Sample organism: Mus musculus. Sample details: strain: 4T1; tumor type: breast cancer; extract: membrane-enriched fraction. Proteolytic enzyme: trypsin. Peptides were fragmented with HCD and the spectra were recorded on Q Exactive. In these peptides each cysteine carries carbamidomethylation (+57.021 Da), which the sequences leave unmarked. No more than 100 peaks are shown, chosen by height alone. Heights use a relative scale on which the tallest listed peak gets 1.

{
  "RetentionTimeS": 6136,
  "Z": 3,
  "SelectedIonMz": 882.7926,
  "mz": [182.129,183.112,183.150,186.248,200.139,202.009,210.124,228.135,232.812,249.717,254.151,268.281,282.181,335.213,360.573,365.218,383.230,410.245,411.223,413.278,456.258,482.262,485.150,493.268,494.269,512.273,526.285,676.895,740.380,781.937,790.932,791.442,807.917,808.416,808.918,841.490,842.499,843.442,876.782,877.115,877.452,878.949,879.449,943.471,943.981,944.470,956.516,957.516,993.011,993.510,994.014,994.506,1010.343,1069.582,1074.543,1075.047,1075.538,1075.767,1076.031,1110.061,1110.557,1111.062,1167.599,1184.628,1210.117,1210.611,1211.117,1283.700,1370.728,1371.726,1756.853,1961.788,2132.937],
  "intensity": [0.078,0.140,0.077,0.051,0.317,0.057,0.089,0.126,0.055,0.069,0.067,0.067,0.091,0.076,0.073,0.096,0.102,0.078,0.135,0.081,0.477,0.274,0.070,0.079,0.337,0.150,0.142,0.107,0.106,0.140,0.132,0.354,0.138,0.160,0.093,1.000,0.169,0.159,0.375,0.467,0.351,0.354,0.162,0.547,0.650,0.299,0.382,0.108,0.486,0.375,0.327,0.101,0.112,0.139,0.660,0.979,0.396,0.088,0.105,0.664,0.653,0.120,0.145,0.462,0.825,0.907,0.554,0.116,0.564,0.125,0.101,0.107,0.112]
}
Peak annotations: y4+ 456.258, y9++ 526.285, y14++ 807.917, y15++ +A 843.442, y16++ +A 878.949, y17++ +E 943.471, y18++ +V 993.011, y19++ +Y 1074.543, y20++ +A 1110.061, y22++ +SL 1210.117, b2+ +QV 228.135, b2-H2O+ 210.124, b4-H2O+ 410.245, b4-NH3+ 411.223, b5-NH3+ 482.262, a2+ 200.139, parent-H2O+++ 876.782, y14++ M+1 808.416, y14++ M+2 808.918, parent-H2O+++ M+1 877.115, parent-H2O+++ M+2 877.452, y16++ M+1 879.449, y18++ M+1 993.510, y18++ M+2 994.014, y19++ M+1 1075.047, y20++ M+1 1110.557, y20++ M+2 1111.062, y22++ M+1 1210.611, y22++ M+2 1211.117
Best hit: QVSLAYVEAAGYLTEPVNREPPSR
ID confidence: probable, 90%
Not ruled out: n/a
Mods: none | Calculated monoisotopic mass: 2645.3449 Da | Bonds covered: 10 of 23 | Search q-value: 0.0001 | From protein: Glycerol-3-phosphate dehydrogenase, mitochondrial (Gpd2, Q64521) | Species: Mus musculus | Stretches of unproven order: Q1-V2, S3-L4, G11-E15, P16-E20, P21-R24